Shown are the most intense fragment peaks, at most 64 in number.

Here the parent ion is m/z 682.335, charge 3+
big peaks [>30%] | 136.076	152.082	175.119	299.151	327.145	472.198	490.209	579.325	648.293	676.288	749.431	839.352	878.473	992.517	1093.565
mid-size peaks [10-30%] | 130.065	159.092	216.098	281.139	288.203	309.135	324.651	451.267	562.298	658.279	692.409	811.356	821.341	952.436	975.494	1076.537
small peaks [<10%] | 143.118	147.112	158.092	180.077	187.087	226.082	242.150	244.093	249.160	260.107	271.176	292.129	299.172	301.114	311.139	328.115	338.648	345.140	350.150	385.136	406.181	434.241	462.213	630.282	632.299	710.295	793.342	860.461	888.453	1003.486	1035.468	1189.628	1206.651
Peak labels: 175.119 is y1+ +R | 288.203 is y2+ +L | 451.267 is y3+ +Y | 579.325 is y4+ +Q | 692.409 is y5+ +I | 749.431 is y6+ +G | 878.473 is y7+ +E | 992.517 is y8+ +N | 1093.565 is y9+ +T | 1206.651 is y10+ +L | 180.077 is b1+ +[Acetyl]-H | 327.145 is b2+ +F | 490.209 is b3+ +Y | 676.288 is b4+ +W | 338.648 is b4++ | 839.352 is b5+ +Y | 952.436 is b6+ +L | 158.092 is y1-NH3+ | 271.176 is y2-NH3+ | 434.241 is y3-NH3+ | 562.298 is y4-NH3+ | 860.461 is y7-H2O+ | 975.494 is y8-NH3+ | 1076.537 is y9-NH3+ | 1189.628 is y10-NH3+ | 309.135 is b2-H2O+ | 472.198 is b3-H2O+ | 658.279 is b4-H2O+ | 821.341 is b5-H2O+ | 1035.468 is b7-H2O+ | 152.082 is a1+ | 299.151 is a2+ | 462.213 is a3+ | 648.293 is a4+ | 811.356 is a5+ | 216.098 is internal-TN | 226.082 is internal-NE-H2O | 242.150 is internal-IQ | 244.093 is internal-NE | 292.129 is internal-QY | 299.172 is internal-GIQ | 301.114 is internal-NEG | 311.139 is internal-FY | 345.140 is internal-TNE | 350.150 is internal-YW | 136.076 is imm(Y) | 159.092 is imm(W)
What it could be:
  [Acetyl]-HFYWYLTNEGIQYLR (99%)
Modifications: acetylation on the N-terminus
Elemental formula: C99H133N23O25
Monoisotopic mass: 2043.9843 Da
Matched intensity: 90%
Bonds covered: 14 of 14
Protein match: Small ribosomal subunit protein eS10 (RPS10, P46783)
Position in protein: 66-80
Observed mass: 2043.983 Da
Order not shown by the fragments: none

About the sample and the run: The sample was sourced from Homo sapiens. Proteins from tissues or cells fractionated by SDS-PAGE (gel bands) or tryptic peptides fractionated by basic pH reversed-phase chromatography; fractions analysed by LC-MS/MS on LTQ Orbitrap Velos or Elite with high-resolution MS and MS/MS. Sample conditions: clinical group: histologically normal; time: fetal; material: heart; extract: SDS-PAGE gel protein fractionation; method: gel fractionation, LTQ Orbitrap Velos; fraction: 22. Protein cleavage by trypsin. Fragmentation: HCD.